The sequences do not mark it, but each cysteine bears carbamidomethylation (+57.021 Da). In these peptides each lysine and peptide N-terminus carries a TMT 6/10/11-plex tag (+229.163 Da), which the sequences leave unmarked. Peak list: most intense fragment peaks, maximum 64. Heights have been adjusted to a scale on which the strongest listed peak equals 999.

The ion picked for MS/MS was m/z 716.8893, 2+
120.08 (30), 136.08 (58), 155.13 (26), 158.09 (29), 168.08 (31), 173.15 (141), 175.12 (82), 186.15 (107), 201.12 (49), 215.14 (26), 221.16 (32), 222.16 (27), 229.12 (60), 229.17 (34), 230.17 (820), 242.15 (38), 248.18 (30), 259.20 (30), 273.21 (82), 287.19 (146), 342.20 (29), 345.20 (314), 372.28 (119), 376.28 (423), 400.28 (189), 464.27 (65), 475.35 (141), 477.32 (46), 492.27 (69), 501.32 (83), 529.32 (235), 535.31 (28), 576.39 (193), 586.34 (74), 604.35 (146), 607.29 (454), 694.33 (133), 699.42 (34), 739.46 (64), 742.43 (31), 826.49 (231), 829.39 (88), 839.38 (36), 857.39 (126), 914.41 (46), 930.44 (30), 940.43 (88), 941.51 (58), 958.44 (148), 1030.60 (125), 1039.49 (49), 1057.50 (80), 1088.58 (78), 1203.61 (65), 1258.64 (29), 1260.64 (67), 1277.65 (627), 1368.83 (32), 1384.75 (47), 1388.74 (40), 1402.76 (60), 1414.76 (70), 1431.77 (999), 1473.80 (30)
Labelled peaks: 376.28 (y1), 475.35 (y2), 576.39 (y3), 739.46 (y4), 826.49 (y5), 941.51 (y6), 1088.58 (y7), 345.20 (b1), 492.27 (b2), 607.29 (b3), 694.33 (b4), 857.39 (b5), 958.44 (b6), 1057.50 (b7), 839.38 (b5-H2O), 940.43 (b6-H2O), 1039.49 (b7-H2O), 464.27 (a2), 829.39 (a5), 930.44 (a6), 120.08 (imm F), 136.08 (imm Y), 230.17 (whole tag)
Peptide: DFDSYTVK
Confidence in the match: firm, 99%
Theoretical neutral mass: 1431.7651 Da | Explained intensity: 47% | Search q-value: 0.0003 | Protein: Peptidoglycan-associated lipoprotein (opcL, Q0K7W6) | Position in protein: 69-76 | Species: Cupriavidus necator

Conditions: The sample under study is from Cupriavidus necator H16. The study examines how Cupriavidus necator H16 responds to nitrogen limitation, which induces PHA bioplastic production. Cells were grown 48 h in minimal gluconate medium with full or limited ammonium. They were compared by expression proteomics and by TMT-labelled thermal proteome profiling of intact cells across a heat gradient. Experimental condition: strain: H16; material: cells. Peptides were produced with trypsin as the protease. For these measurements the instrument was Q Exactive. The peak lists were processed by MaxQuant, which moves fragments of known charge to their 1+ m/z.